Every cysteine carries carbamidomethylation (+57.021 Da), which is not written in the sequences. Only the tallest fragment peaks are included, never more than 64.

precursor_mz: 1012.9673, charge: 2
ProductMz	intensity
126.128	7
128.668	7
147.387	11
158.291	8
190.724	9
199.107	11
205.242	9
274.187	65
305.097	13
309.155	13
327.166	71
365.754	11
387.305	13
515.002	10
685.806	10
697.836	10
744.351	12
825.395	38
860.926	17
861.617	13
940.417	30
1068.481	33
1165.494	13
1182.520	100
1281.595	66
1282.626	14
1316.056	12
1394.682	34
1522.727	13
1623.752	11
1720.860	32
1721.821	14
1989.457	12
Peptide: (+42.01)-MMPTQLVNQDNHANDVR, 0.99
Formula: C82H133N27O29S2 | Calculated monoisotopic mass: 2023.9204 Da | Observed mass: 2023.920 Da | Stretches of unproven order: M1-M2, N11-D15, V16-R17
Fragment ions:
y10 1182.52
internal-PTQ 327.17
y11 1281.60
y2 274.19
y7 825.40
y12 1394.68
y9 1068.48
y15 1720.86
y8 940.42
y15++ 860.93
b2 305.10
internal-PTQ-H2O 309.16
y10-NH3 1165.49
y13 1522.73
b6 744.35
y14 1623.75
internal-PT 199.11
y12++ 697.84

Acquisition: Species in the dataset: Spodoptera frugiperda and Trichoplusia ni. Sample details: strain: High Five; material: cells; extract: tryptic peptides, high pH reversed-phase prefractionated; method: MaxQuant Andromeda peak list, HCD FTMS. Cleaved with trypsin. Fragments with a clear isotope pattern were recalculated as singly charged ions.